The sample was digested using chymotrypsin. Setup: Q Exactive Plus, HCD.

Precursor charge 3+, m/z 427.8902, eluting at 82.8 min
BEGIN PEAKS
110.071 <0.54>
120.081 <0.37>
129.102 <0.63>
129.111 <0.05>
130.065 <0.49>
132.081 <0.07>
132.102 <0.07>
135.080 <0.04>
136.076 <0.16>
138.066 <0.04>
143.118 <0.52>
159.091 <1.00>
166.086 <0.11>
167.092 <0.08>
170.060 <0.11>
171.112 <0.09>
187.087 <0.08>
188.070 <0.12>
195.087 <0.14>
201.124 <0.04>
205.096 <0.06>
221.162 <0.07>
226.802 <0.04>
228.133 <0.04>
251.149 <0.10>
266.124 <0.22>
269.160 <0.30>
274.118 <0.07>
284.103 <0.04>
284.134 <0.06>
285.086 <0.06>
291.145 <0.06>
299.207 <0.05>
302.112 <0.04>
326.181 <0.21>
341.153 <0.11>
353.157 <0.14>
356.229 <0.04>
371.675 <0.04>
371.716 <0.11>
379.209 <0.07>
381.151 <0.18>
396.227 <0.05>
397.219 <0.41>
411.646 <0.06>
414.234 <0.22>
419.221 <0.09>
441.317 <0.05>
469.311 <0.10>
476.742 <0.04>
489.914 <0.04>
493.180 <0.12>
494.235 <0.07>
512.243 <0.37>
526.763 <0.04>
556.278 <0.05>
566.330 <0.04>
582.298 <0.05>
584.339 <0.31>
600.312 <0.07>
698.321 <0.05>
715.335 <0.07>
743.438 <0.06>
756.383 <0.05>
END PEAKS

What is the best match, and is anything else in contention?
GLKGLDWDAGHL, probability 99%

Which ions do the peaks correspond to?
mz,ion
110.071,immonium H
132.102,y1
143.118,a2
159.091,immonium W
167.092,internal GH-CO
171.112,b2
195.087,internal GH
251.149,y2-H2O
266.124,internal AGH
269.160,y2
274.118,internal DW-CO
299.207,b3
302.112,internal DW
326.181,y3
356.229,b4
379.209,y4-H2O
381.151,internal DAGH
397.219,y4
414.234,internal KGLD
441.317,a5
469.311,b5
494.235,y5-H2O
512.243,y5
556.278,y10 2+
566.330,b6-H2O
584.339,b6
698.321,y6

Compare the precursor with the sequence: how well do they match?
Calculated m/z: 427.8911; error: -2.0 ppm.

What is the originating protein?
PHD finger protein 1 (PHF1, O43189), residues 170 to 181.

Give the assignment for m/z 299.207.
Assignment for m/z 299.207: b3, i.e. the first 3 residues (GLK), charge 1+.

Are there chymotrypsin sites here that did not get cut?
Total missed: 3 (after L2, L5 and W7).